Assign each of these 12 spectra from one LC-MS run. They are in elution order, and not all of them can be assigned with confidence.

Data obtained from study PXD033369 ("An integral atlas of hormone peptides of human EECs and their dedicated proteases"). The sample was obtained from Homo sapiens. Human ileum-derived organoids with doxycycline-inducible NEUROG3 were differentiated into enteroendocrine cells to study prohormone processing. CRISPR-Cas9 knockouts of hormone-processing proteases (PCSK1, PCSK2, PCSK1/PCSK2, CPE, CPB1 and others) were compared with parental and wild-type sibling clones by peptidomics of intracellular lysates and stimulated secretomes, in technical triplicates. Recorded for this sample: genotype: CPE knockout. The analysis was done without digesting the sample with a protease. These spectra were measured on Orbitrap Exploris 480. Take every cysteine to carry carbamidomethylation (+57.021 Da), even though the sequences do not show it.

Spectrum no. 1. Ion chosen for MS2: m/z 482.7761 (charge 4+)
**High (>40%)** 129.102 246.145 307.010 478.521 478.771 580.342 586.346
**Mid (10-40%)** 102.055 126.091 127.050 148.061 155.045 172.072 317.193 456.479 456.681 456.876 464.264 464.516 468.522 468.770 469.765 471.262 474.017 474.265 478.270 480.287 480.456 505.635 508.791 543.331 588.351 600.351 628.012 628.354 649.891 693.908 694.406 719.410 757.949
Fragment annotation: y(1) (148.061), y(4)^2 (246.145), y(9)^2 (508.791), y(12)^2 (693.908), y(13)^2 (757.949), y(13)^3 (505.635), y(14)^3 (543.331), y(15)^3 (586.346), y(16)^4 (468.522), b(2) (172.072), b(13)^2 (719.410), y(11)-18^2 (628.354), b(2)-17 (155.045), prec-18^4 (478.270), prec-17^4 (478.521), imm E (102.055), y(16)^4 13C (468.770), prec-17^4 13C (478.771), y(12)^2 13C (694.406)
Suggested sequence: GNEIKLEKPKGKDSKKE
Certainty: high

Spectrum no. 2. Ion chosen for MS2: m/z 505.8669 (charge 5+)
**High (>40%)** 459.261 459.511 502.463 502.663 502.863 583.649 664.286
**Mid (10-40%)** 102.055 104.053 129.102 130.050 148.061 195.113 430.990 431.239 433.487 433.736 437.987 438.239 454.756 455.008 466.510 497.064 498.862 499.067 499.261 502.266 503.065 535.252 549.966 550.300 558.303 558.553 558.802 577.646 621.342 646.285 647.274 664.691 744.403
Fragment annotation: y(1) (148.061), y(4) (535.252), b(14)^3 (549.966), b(15)^3 (583.649), b(16)^3 (621.342), y(1)-18 (130.050), y(5)-18 (646.285), y(5)-17 (647.274), prec-18^5 (502.266), prec-17^5 (502.463), imm E (102.055), imm M (104.053), prec-17^5 13C (502.663), prec-17^5 13C2 (502.863), prec-17^5 13C3 (503.065), b(14)^3 13C (550.300)
Suggested sequence: SRQVGKEKGKYKEETIEKMQE
Certainty: high

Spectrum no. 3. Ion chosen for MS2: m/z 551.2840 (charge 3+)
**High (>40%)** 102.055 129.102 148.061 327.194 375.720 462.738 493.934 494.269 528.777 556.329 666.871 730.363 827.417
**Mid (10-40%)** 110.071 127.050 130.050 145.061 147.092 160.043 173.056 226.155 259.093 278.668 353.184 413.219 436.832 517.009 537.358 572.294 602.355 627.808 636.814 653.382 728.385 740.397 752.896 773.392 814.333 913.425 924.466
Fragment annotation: y(1) (148.061), y(6) (730.363), y(7) (827.417), y(8) (924.466), y(8)^2 (462.738), y(13)^2 (740.397), y(13)^3 (493.934), b(2) (173.056), b(8)^2 (413.219), b(14)^2 (752.896), y(1)-18 (130.050), y(2)-18 (259.093), a(2) (145.061), int PKKMA (556.329), int PKKMAP (653.382), imm E (102.055), y(13)^3 13C (494.269)
Suggested sequence: GDPKKMAPPPKEVEE
Certainty: high

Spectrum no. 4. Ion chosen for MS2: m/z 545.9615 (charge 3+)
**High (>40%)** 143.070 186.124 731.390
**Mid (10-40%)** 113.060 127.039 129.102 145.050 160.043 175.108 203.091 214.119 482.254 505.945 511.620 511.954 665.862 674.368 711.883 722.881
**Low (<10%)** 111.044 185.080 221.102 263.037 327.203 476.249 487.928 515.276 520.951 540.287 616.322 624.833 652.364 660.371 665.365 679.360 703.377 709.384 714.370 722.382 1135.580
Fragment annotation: y(2) (175.108), y(13)^2 (711.883), b(2) (214.119), b(3) (327.203), b(12)^2 (674.368), b(13)^2 (731.390), y(13)-17^2 (703.377), b(12)-18^2 (665.365), b(13)-18^2 (722.382), b(13)-17^2 (722.881), a(2) (186.124), prec-17^3 (540.287), b(12)-18^2 13C (665.862)
Suggested sequence: NVIKEKYGKDATNVG
Certainty: high

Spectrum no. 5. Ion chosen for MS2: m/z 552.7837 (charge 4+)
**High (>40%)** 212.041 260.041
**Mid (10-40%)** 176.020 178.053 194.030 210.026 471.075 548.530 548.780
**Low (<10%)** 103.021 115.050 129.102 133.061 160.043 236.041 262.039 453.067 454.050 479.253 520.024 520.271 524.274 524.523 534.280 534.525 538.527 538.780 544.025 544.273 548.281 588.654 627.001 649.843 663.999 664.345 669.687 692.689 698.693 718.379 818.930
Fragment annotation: y(1) (133.061), y(11)^2 (649.843), y(12)^2 (718.379), y(12)^3 (479.253), y(15)^3 (588.654), y(16)^3 (627.001), y(17)^3 (669.687), y(18)^3 (698.693), y(18)^4 (524.274), y(19)^4 (538.527), b(2) (115.050), b(19)^3 (692.689), prec-18^4 (548.281), prec-17^4 (548.530), y(18)^4 13C (524.523), y(19)^4 13C (538.780), prec-17^4 13C (548.780)
Suggested sequence: GGSQDKSLHNRELSAERPLN
Certainty: high

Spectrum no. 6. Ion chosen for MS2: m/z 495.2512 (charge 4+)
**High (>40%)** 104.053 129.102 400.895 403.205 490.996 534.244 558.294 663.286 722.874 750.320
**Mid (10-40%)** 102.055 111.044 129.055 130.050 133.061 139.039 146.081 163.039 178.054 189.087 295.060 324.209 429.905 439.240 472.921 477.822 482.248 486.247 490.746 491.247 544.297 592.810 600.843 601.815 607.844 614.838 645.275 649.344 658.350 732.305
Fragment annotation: y(1) (133.061), y(3) (403.205), y(4) (534.244), y(5) (663.286), y(6) (750.320), b(9)^2 (558.294), b(10)^2 (614.838), b(11)^2 (658.350), b(11)^3 (439.240), b(12)^2 (722.874), b(12)^3 (482.248), y(5)-18 (645.275), y(6)-18 (732.305), b(11)-18^2 (649.344), prec-18^4 (490.746), prec-17^4 (490.996), imm E (102.055), imm M (104.053), prec-17^4 13C (491.247)
Suggested sequence: DDLRRTKTEISEMNRN
Certainty: high

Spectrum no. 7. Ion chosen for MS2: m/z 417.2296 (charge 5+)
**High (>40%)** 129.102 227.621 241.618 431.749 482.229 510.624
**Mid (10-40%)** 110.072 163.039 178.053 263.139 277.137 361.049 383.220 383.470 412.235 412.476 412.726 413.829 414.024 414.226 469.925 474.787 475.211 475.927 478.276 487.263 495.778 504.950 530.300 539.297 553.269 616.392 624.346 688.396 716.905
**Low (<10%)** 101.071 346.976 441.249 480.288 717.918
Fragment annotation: y(7)^2 (431.749), y(8)^2 (495.778), y(9)^2 (539.297), y(11)^2 (624.346), y(12)^2 (688.396), y(13)^2 (716.905), y(13)^3 (478.276), y(14)^3 (510.624), b(4) (482.229), b(4)^2 (241.618), b(5) (553.269), b(5)^2 (277.137), y(8)-17^2 (487.263), imm Q (101.071), imm H (110.072)
Suggested sequence: GRMHAPGKGLSQSALPYRR
Certainty: high

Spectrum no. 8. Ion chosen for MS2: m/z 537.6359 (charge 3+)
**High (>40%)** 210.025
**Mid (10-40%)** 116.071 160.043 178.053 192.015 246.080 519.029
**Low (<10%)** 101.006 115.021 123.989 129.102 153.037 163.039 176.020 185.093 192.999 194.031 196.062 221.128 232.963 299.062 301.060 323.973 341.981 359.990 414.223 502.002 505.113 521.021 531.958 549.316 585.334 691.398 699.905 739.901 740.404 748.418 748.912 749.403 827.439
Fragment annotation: y(1) (116.071), b(11)^2 (549.316), b(14)^2 (691.398), b(15)^2 (748.418), b(15)-17^2 (739.901), prec-17^3 (531.958), b(15)-17^2 13C (740.404), b(15)^2 13C (748.912)
Suggested sequence: GTVKAENGKLVINGNP
Certainty: low

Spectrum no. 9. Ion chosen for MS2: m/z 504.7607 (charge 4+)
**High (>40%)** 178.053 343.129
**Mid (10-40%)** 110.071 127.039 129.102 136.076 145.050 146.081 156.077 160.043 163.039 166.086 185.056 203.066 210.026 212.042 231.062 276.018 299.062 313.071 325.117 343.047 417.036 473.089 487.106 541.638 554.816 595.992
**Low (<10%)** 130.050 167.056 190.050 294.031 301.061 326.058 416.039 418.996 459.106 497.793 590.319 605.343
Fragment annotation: y(1) (156.077), y(8)^2 (497.793), y(9)^2 (554.816), y(10)^2 (605.343), y(14)^3 (541.638), y(15)^3 (595.992), b(2) (231.062), a(2) (203.066), imm H (110.071), imm Y (136.076)
Suggested sequence: DDYGKDLTNVQNLQKKH
Certainty: high

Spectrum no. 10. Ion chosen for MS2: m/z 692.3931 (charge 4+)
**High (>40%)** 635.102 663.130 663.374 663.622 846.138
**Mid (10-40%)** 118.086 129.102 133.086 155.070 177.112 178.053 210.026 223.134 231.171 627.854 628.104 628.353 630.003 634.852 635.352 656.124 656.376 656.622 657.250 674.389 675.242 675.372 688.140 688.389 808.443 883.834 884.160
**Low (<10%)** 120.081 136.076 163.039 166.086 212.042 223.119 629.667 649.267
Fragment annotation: y(1) (118.086), y(2) (231.171), y(14)^2 (808.443), b(16)^3 (629.667), b(22)^3 (846.138), b(23)^3 (883.834), prec-17^4 (688.140), imm Y (136.076), b(16)^3 13C (630.003), prec-17^4 13C (688.389), b(23)^3 13C (884.160)
Suggested sequence: [-17.0265]-QAEKNVEKKIDKYTEVLKTHGLLV
Certainty: low

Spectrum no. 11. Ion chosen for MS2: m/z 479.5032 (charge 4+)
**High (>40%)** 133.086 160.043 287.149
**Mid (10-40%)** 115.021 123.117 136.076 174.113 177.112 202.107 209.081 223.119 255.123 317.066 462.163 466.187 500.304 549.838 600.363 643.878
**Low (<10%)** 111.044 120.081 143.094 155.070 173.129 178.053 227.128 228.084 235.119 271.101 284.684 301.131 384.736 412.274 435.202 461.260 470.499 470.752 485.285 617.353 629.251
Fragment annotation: y(8)^2 (500.304), y(9)^2 (549.838), y(10)^2 (600.363), y(11)^2 (643.878), b(2) (235.119), b(4) (466.187), b(5) (629.251), imm F (120.081), imm Y (136.076)
Suggested sequence: PHACYSTVFDKLKHLV
Certainty: high

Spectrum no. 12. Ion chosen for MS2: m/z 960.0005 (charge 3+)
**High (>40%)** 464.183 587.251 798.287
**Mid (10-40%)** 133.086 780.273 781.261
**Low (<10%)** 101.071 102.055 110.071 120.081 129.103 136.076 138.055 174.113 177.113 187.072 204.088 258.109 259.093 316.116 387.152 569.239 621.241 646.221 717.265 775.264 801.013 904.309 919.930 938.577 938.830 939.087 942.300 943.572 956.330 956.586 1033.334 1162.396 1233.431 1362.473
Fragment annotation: b(2) (259.093), b(5) (646.221), b(6) (775.264), b(7) (904.309), b(9) (1162.396), a(1) (102.055), imm Q (101.071), imm H (110.071)
Suggested sequence: EEEEEEEEEEEEENEDHQM[+15.9949]NCH
Certainty: high